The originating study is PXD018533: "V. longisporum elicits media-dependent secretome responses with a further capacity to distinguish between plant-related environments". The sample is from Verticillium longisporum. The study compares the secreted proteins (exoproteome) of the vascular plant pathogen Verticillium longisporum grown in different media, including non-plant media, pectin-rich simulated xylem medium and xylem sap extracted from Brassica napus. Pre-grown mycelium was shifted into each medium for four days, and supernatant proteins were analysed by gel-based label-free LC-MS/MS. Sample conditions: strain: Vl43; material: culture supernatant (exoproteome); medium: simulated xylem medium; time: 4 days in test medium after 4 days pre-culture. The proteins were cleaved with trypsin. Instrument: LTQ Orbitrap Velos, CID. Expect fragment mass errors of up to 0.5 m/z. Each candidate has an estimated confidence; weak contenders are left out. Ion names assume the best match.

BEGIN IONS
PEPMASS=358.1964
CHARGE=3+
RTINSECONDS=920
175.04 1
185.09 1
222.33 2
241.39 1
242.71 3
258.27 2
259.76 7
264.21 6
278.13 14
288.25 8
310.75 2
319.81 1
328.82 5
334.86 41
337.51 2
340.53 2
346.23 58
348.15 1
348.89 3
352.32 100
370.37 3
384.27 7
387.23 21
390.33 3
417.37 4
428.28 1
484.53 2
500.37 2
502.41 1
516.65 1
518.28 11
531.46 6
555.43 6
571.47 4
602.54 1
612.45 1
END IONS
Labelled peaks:
y2: 288.25
y3: 417.37
y4: 518.28
y4++: 259.76
b3: 387.23
b4: 484.53
b4++: 242.71
b5: 555.43
b5++: 278.13
b6++: 328.82
y5-H2O: 571.47
y6-H2O++: 334.86
precursor-H2O+++: 352.32
Putative IDs:
1. TREPATELR (prob. 0.99)
PTMs: none
Formula: C44H77N15O16
Mass error: +0.1 ppm
Explained intensity: 67%
Precursor neutral mass: 1071.567 Da
Stretches of unproven order: T1-E3, L8-R9